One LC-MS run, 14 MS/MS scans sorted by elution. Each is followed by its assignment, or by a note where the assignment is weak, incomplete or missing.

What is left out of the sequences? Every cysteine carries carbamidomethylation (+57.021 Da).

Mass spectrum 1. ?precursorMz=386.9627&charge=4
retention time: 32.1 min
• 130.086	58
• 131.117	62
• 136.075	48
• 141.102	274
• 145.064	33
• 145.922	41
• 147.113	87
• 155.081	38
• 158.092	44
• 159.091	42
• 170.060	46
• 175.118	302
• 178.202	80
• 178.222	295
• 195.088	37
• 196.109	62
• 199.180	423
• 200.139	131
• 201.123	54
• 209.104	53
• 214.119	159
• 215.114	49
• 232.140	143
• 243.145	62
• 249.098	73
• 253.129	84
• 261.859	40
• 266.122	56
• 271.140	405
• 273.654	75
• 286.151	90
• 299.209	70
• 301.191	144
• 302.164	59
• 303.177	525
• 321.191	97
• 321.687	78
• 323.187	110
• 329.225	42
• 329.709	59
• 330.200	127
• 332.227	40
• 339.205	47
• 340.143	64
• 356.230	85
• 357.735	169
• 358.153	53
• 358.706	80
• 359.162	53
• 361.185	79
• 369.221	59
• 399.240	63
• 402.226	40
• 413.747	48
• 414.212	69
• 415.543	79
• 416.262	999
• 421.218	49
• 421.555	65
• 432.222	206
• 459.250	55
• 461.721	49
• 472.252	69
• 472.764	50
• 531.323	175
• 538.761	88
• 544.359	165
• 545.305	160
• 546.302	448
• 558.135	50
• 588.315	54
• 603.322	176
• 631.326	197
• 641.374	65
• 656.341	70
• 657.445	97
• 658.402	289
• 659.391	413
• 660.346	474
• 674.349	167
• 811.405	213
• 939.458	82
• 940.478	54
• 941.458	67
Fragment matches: 175.118: y1, 303.177: y2, 432.222: y3, 545.305: y4, 674.349: y5, 811.405: y6, 271.140: y6+++, 939.458: y7, 538.761: y8++, 158.092: y1-NH3, 286.151: y2-NH3, 414.212: y3-H2O, 656.341: y5-H2O, 461.721: y7-NH3++, 199.180: a2
Shortlist:
1. LIK[GG]HQHELEQR - confident
PTMs: a diglycine remnant of ubiquitin on K3
Molecular formula: C66H109N23O20
Source protein: Coiled-coil domain-containing protein 186 (CCDC186, Q7Z3E2)
Residues the ladder does not order: L1-K3

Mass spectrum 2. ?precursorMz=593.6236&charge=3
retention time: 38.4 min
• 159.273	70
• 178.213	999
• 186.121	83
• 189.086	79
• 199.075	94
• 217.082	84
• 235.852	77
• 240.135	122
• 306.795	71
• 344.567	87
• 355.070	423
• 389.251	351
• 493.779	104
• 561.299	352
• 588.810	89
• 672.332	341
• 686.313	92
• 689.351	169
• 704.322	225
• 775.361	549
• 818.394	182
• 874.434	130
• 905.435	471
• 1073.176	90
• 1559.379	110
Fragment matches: 389.251: y2, 561.299: y4, 689.351: y5, 818.394: y6, 905.435: y7, 704.322: b6, 775.361: b7, 874.434: b8, 672.332: y5-NH3, 686.313: b6-H2O, 189.086: int SE-CO, 217.082: int SE, 240.135: int PAA
Shortlist:
1. DKYEPAAVSEQGDK[GG]K - fairly confident
2. DKYEPAAVSEQGDKK[GG] - doubtful
PTMs: a diglycine remnant of ubiquitin on K14
Molecular formula: C75H119N21O29
Source protein: Sodium/potassium-transporting ATPase subunit alpha-1 (ATP1A1, P05023)
Residues the ladder does not order: D1-A6, G12-D13, K14-K15

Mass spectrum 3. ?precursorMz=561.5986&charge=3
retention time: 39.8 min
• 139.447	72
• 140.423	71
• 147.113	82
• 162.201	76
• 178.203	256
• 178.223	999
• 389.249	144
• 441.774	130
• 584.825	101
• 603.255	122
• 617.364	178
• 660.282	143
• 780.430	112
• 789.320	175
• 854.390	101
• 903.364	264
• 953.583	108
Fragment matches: 147.113: y1, 389.249: y2, 617.364: y4, 780.430: y5, 603.255: b5, 660.282: b6, 789.320: b7, 903.364: b8
Shortlist:
1. MRAEDGENYDIK[GG]K - confident
PTMs: a diglycine remnant of ubiquitin on K12
Molecular formula: C69H111N21O26S
Source protein: Tubulin-specific chaperone A (TBCA, O75347)
Residues the ladder does not order: M1-D5, D10-I11

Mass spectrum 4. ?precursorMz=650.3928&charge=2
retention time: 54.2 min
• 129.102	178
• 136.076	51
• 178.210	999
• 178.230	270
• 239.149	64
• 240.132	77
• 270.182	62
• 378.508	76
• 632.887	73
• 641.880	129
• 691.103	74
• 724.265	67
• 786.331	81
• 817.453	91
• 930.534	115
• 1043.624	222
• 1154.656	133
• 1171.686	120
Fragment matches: 817.453: y5, 930.534: y6, 1043.624: y7, 1171.686: y8, 129.102: y1-H2O, 1154.656: y8-NH3, 239.149: b2-H2O, 240.132: b2-NH3, 641.880: prec-NH3++
Shortlist:
1. KQLLEK[GG]WLK - fairly confident
2. KQLLEKWLK[GG] - doubtful
PTMs: a diglycine remnant of ubiquitin on K6
Molecular formula: C61H102N16O15
Residues the ladder does not order: E5-K9

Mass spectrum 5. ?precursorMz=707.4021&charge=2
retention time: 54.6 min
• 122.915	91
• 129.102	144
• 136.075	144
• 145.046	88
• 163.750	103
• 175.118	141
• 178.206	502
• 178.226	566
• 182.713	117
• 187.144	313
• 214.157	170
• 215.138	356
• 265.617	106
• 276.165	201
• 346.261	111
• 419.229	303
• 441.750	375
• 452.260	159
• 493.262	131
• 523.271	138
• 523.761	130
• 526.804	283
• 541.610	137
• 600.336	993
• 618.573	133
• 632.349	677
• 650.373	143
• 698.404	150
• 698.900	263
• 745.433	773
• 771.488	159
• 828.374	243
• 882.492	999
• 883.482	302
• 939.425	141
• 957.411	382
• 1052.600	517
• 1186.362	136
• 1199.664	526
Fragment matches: 175.118: y1, 632.349: y4, 745.433: y5, 882.492: y6, 441.750: y6++, 1052.600: y8, 526.804: y8++, 1199.664: y9, 600.336: y9++, 215.138: b2, 419.229: b4, 187.144: a2, 698.404: prec-H2O++
Shortlist:
1. TLFGLHLSQK[GG]R - confident
PTMs: a diglycine remnant of ubiquitin on K10
Molecular formula: C63H104N20O17
Source protein: Bifunctional purine biosynthesis protein ATIC (ATIC, P31939)
Residues the ladder does not order: T1-L2, S8-K10

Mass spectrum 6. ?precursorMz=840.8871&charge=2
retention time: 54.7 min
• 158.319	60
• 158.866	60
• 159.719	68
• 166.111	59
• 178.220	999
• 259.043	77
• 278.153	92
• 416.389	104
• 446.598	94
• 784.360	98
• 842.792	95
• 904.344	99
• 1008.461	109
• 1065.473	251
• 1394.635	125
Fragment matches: 278.153: y2, 1008.461: y8, 1065.473: y9, 1394.635: y11
Shortlist:
1. TGQSK[GG]GYGFAEYMK - fairly confident
PTMs: a diglycine remnant of ubiquitin on K5
Molecular formula: C74H109N19O24S
Source protein: Ribonucleoprotein PTB-binding 1 (RAVER1, Q8IY67)
Residues the ladder does not order: T1-Q3, S4-K5, Y7-Y12, M13-K14

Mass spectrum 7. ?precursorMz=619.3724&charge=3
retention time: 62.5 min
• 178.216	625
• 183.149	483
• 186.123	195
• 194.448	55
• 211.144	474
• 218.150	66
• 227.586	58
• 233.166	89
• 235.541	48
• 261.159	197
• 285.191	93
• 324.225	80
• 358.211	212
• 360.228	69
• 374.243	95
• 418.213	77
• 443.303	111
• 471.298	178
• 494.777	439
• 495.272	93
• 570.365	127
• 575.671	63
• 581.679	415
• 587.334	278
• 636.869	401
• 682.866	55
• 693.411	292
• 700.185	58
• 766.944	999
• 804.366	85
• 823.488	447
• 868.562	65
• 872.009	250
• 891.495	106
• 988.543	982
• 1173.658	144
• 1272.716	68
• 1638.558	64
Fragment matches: 218.150: y2, 891.495: y8, 988.543: y9, 494.777: y9++, 1173.658: y11, 587.334: y11++, 1272.716: y12, 636.869: y12++, 693.411: y13++, 766.944: y14++, 823.488: y15++, 872.009: y16++, 581.679: y16+++, 211.144: b2, 324.225: b3, 471.298: b4, 868.562: b8, 183.149: a2, 443.303: a4, 186.123: int GK, 233.166: int LF-CO, 261.159: int LF, 285.191: int VGK, 358.211: int PLF, 360.228: int FLV, 374.243: int LFL, 570.365: int PLFLV
Shortlist:
1. IPLFLVGKPGSSK[GG]SLAK - fairly confident
PTMs: a diglycine remnant of ubiquitin on K13
Molecular formula: C86H146N22O23
Source protein: E3 ubiquitin-protein ligase RNF213 (RNF213, Q63HN8)
Residues the ladder does not order: G7-K8, G10-L15, A16-K17

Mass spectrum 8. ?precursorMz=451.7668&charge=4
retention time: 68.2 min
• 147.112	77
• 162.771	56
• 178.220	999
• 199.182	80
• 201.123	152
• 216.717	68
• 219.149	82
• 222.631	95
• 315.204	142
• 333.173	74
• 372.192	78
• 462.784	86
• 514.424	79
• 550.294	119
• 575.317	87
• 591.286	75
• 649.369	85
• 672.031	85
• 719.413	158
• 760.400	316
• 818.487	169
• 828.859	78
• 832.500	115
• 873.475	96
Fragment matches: 147.112: y1, 333.173: y3, 575.317: y4, 760.400: y6, 873.475: y7, 719.413: b7, 818.487: b8, 372.192: y6-NH3++
Shortlist:
1. VNVHVLGVLLGQK[GG]EGK - fairly confident
PTMs: a diglycine remnant of ubiquitin on K13
Molecular formula: C80H138N24O23
Source protein: Superkiller complex protein 3 (SKIC3, Q6PGP7)
Residues the ladder does not order: V1-G7, G11-Q12, E14-G15

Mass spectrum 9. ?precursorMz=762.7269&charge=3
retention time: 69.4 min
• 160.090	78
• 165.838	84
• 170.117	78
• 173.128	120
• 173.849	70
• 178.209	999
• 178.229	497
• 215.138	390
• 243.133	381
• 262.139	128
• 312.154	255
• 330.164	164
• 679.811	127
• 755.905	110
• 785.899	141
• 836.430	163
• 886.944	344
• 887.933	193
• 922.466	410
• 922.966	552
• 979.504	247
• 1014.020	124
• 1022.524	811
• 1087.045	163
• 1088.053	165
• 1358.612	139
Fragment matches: 262.139: y2, 1358.612: y11, 679.811: y11++, 785.899: y13++, 836.430: y14++, 886.944: y15++, 922.466: y16++, 1022.524: y18++, 1087.045: y19++, 243.133: b2, 330.164: b3, 1014.020: y18-NH3++, 312.154: b3-H2O, 215.138: a2, 922.966: y16++ isotope
Shortlist:
1. LESIATTLVSHK[GG]ADVDMVDK - leaning
2. LESIATTLVSHKADVDMVDK[GG] - doubtful
Source protein: Rabankyrin-5 (ANKFY1, Q9P2R3)

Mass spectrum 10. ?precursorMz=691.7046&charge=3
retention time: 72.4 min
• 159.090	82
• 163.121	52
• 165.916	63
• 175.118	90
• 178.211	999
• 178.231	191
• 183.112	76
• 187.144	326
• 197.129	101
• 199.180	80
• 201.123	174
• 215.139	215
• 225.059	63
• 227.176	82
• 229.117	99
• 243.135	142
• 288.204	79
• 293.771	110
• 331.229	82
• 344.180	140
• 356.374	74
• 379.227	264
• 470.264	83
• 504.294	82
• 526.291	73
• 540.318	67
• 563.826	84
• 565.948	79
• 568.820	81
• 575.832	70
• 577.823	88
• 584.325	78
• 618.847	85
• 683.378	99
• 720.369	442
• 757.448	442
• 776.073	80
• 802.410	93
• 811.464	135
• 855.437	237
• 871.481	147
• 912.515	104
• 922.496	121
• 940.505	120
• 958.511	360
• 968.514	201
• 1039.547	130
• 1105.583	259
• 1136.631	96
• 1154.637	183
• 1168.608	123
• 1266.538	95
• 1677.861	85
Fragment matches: 331.229: y3, 757.448: y7, 379.227: y7++, 871.481: y8, 958.511: y9, 1105.583: y10, 584.325: b4, 683.378: b5, 855.437: b7, 968.514: b8, 201.123: y2-NH3, 940.505: y9-H2O
Shortlist:
1. VNK[GG]QVGDIFSNPETVLAK - fairly confident
PTMs: a diglycine remnant of ubiquitin on K3
Molecular formula: C91H149N25O30
Source protein: Exocyst complex component 5 (EXOC5, O00471)
Residues the ladder does not order: V1-Q4, G6-D7, P12-V15, L16-K18

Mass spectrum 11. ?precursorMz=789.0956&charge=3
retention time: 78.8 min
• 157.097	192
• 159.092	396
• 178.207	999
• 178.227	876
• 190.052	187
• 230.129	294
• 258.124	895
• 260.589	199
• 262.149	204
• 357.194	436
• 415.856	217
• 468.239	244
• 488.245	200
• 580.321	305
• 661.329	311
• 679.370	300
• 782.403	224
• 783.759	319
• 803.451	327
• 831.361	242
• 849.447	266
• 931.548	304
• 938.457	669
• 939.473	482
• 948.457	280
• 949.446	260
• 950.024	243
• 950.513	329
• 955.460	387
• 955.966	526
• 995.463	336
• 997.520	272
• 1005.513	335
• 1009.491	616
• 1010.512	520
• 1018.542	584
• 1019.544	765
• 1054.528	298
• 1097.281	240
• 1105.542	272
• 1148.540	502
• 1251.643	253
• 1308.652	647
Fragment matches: 803.451: y7, 931.548: y8, 950.024: y16++, 679.370: y17+++, 580.321: b4, 661.329: b10++, 948.457: b7-NH3
Shortlist:
1. SK[GG]HLQEQLNELKTEIEALK - fairly confident
PTMs: a diglycine remnant of ubiquitin on K2
Molecular formula: C102H173N29O35
Source protein: Merlin (NF2, P35240)
Residues the ladder does not order: S1-K2, Q5-E10, T13-K19

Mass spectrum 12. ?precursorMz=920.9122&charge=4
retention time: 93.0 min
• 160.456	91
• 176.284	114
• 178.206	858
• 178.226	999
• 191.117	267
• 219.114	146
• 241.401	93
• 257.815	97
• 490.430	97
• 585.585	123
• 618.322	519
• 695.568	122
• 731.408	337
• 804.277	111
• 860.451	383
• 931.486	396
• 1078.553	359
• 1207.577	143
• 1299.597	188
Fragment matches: 618.322: y5, 731.408: y6, 860.451: y7, 931.486: y8, 1078.553: y9, 219.114: b2, 191.117: a2
Shortlist:
1. AFVDNYGVAMEMAEK[GG]CCQANAQFAEISENLR - tentative

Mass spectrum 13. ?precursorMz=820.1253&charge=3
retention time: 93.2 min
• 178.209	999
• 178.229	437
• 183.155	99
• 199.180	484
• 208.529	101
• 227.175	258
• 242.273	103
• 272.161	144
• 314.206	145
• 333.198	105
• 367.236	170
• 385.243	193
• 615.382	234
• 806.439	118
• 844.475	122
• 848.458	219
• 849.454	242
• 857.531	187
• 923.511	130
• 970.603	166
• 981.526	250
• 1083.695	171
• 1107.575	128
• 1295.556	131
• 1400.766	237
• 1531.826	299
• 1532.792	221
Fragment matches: 615.382: y5, 970.603: y7, 1083.695: y8, 1400.766: y11, 1531.826: y12, 227.175: b2, 314.206: b3, 385.243: b4, 849.454: y14-H2O++, 367.236: b4-H2O, 199.180: a2, 272.161: int LSA
Shortlist:
1. LLSAIGTSAIMDSDLLK[GG]LNQLK - fairly confident
PTMs: a diglycine remnant of ubiquitin on K17
Molecular formula: C107H188N28O35S
Source protein: Histone-lysine N-methyltransferase SETD1A (SETD1A, O15047)
Residues the ladder does not order: I5-I10, D12-D14, L16-K17, L18-K22

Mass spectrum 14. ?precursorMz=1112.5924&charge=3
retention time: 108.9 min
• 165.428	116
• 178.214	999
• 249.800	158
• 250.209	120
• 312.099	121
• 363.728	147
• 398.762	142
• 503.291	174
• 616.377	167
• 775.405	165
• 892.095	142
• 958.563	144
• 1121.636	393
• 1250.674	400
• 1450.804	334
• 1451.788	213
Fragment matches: 503.291: y4, 616.377: y5, 958.563: y8, 1121.636: y9, 1250.674: y10, 1450.804: y12
Shortlist:
1. TLAAFGK[GG]SPEIAASLWQSLEYTQILQTVR - tentative

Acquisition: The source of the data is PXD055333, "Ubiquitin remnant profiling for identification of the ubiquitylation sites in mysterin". The sample originates from Homo sapiens. Sample conditions: strain: HEK293T; material: cells; genotype: mysterin RING finger mutant (H4014N) overexpression; extract: K-ε-GG ubiquitin remnant peptide enrichment. The enzyme used for digestion was trypsin. Instrument used: Orbitrap Fusion Lumos. Fragmentation used: HCD.